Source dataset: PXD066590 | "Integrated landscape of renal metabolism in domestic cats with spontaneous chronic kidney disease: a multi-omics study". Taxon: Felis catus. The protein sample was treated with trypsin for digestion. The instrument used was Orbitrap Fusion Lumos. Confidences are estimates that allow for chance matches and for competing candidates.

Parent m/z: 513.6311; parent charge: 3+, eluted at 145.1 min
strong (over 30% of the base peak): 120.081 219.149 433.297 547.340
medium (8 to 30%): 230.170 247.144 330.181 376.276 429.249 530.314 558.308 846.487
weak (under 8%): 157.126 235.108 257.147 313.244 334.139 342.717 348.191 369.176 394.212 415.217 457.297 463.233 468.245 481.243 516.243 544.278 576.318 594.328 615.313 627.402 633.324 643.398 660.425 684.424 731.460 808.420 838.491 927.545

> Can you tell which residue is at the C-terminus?
Lysine (K).

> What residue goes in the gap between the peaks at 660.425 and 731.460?
The match is alanine (A): gap 71.035, residue mass 71.037.

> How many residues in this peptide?
12 residues.

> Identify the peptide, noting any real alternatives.
1) FVFSLVDAINGK(+229.16)	99%

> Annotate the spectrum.
| m/z | ion |
|---|---|
| 120.081 | imm. F |
| 219.149 | a2 |
| 230.170 | cleaved tag |
| 235.108 | FS internal |
| 247.144 | b2 |
| 330.181 | FSL-H2O internal |
| 348.191 | FSL internal |
| 376.276 | y1 |
| 394.212 | b3 |
| 415.217 | SLVD internal |
| 433.297 | y2 |
| 463.233 | b4-H2O |
| 481.243 | b4 |
| 530.314 | y3-NH3 |
| 547.340 | y3 |
| 576.318 | b5-H2O |
| 594.328 | b5 |
| 643.398 | y4-NH3 |
| 660.425 | y4 |
| 731.460 | y5 |
| 808.420 | b7 |
| 846.487 | y6 |
| 927.545 | y7-H2O |

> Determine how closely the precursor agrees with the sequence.
The calculated value is m/z 513.6308, and the resulting error is +0.5 ppm.

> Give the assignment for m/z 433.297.
m/z 433.297 is due to y2, that is, the last 2 residues (GK), charge 1+.

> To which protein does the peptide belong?
Malate dehydrogenase, mitochondrial (MDH2, K0J107), residues 258 to 269.

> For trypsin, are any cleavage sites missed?
Missed sites: 0.